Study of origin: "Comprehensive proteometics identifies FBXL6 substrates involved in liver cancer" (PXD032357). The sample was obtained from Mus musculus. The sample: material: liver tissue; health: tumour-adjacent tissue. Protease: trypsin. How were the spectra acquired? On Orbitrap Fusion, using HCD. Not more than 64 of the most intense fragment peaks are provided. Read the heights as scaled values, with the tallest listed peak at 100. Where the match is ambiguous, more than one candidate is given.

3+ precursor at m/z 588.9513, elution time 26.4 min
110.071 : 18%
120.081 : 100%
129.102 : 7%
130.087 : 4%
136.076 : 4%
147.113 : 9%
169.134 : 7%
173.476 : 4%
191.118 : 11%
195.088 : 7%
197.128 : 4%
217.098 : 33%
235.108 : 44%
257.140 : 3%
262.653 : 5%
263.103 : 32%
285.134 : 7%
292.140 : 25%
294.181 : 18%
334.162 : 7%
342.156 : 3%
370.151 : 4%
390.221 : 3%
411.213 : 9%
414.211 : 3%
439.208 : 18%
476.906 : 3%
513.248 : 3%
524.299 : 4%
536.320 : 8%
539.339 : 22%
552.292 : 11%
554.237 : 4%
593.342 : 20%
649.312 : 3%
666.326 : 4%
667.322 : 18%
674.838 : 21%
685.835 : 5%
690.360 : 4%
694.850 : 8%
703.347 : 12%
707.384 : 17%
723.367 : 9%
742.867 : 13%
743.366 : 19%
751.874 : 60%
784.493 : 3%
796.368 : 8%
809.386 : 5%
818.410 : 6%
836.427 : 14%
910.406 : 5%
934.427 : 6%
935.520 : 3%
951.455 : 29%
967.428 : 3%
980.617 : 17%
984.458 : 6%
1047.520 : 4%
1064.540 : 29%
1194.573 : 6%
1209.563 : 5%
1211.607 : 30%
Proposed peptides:
1. FDPGHFLDENGK[GG]FK (firm, 99%)
Mods: a diglycine remnant of ubiquitin on K12
Molecular formula: C81H113N21O24
Precursor error: +3.0 ppm
Explained intensity: 77%
Neutral mass: 1763.832 Da
Identified fragments: 147.11 is y1+ | 294.18 is y2+ | 536.32 is y3+ | 593.34 is y4+ | 707.38 is y5+ | 836.43 is y6+ | 951.46 is y7+ | 1064.54 is y8+ | 1211.61 is y9+ | 674.84 is y10++ | 703.35 is y11++ | 751.87 is y12++ | 809.39 is y13++ | 263.10 is b2+ | 554.24 is b5+ | 129.10 is y1-H2O+ | 130.09 is y1-NH3+ | 690.36 is y5-NH3+ | 818.41 is y6-H2O+ | 934.43 is y7-NH3+ | 1047.52 is y8-NH3+ | 1194.57 is y9-NH3+ | 666.33 is y10-NH3++ | 742.87 is y12-H2O++ | 743.37 is y12-NH3++ | 235.11 is a2+ | 195.09 is int GH | 257.14 is int HF-CO | 285.13 is int HF | 292.14 is int PGH | 342.16 is int GHF | 414.21 is int NGK[GG] | 439.21 is int PGHF | 513.25 is int HFLD | 552.29 is int PGHFL | 667.32 is int PGHFLD | 110.07 is imm(H) | 120.08 is imm(F)